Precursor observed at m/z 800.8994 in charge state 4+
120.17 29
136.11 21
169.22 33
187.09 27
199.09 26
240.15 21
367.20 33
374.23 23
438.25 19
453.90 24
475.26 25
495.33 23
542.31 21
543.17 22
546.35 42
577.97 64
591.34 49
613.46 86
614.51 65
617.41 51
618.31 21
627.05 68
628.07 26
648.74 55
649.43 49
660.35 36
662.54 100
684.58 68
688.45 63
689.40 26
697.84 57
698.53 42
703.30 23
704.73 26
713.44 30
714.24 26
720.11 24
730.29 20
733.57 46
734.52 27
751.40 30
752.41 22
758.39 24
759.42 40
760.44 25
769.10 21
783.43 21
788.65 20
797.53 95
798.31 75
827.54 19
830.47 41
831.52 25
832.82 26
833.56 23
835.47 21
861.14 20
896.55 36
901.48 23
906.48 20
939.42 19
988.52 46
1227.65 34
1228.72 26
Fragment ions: nothing assigned
Best hit: no confident match

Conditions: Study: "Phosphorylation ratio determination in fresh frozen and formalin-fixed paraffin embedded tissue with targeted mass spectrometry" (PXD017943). Species sampled: Homo sapiens. Tissue sections lysed in Rapigest (FFPE after xylene/ethanol deparaffinisation, 90°C), reduced, alkylated, trypsin digested, spiked with SIL peptides, C18 desalted and Fe-NTA enriched on AssayMAP Bravo; PRM on Orbitrap Fusion Lumos. Sample conditions: material: fresh frozen brain tissue; clinical group: normal brain. The instrument was Orbitrap Fusion Lumos. Fragment tolerance: 0.5 m/z.